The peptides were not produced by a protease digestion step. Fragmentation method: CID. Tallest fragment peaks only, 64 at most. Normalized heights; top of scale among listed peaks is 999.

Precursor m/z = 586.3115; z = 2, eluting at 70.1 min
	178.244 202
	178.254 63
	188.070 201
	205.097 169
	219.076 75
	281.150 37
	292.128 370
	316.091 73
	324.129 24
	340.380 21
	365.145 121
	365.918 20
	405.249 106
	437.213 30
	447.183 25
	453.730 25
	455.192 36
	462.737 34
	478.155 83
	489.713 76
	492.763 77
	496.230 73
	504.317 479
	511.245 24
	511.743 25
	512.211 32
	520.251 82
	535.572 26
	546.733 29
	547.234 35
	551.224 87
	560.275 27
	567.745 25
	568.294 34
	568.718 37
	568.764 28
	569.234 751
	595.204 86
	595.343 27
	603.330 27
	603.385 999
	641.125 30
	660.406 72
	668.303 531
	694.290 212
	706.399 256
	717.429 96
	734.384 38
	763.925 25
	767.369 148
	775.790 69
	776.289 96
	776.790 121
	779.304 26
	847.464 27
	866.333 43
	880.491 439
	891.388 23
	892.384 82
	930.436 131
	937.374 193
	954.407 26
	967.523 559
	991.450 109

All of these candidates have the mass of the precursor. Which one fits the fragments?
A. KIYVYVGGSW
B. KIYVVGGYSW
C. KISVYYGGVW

Option B, KIYVVGGYSW.

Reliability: 99%
Fragment assignments:
* 205.10 = y1
* 292.13 = y2
* 365.15 = int(GGYS)
* 405.25 = b3
* 455.19 = y3
* 504.32 = b4
* 512.21 = y4
* 551.22 = y5-H2O
* 569.23 = y5
* 603.39 = b5
* 660.41 = b6
* 668.30 = y6
* 717.43 = b7
* 767.37 = y7
* 880.49 = b8
* 930.44 = y8
* 967.52 = b9